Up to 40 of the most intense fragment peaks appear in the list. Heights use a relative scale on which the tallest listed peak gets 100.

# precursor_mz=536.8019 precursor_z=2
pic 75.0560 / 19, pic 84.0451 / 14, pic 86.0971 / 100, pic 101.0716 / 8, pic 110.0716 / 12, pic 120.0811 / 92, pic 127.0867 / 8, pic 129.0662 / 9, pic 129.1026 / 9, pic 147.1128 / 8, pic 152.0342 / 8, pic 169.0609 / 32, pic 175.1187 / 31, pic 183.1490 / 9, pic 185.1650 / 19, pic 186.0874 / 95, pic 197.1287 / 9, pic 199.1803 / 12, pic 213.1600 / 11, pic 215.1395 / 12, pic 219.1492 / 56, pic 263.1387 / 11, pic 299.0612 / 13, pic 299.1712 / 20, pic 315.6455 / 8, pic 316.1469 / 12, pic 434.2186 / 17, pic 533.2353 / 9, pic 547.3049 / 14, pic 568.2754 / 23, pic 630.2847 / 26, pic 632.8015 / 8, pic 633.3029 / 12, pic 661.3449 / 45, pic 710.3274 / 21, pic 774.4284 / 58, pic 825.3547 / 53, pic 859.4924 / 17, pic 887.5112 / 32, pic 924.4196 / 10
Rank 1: GQILNIQMR
Est. probability: 99%
Modifications: none
Formula: C45H81N15O13S
Monoisotopic mass: 1071.5859 Da
Precursor error: +3.1 ppm
Intensity explained: 48%
Backbone bonds with an ion: 6 of 8
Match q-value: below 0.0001
Protein's organism: Mus musculus
Precursor neutral mass: 1071.589 Da
Peak identities: 84.0451 = immonium Q-NH3 | 86.0971 = immonium L/I | 101.0716 = immonium Q | 169.0609 = b_2-NH3 | 175.1187 = y_1 | 186.0874 = b_2 | 299.1712 = b_3 | 434.2186 = y_3 | 547.3049 = y_4 | 661.3449 = y_5 | 774.4284 = y_6 | 887.5112 = y_7

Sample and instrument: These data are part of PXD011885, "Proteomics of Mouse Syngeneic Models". This one is from Mus musculus. Sample conditions: strain: CT26; tumor type: colorectal cancer; extract: membrane-enriched fraction. The proteins underwent trypsin digestion. Fragmentation by HCD; spectra measured on Q Exactive.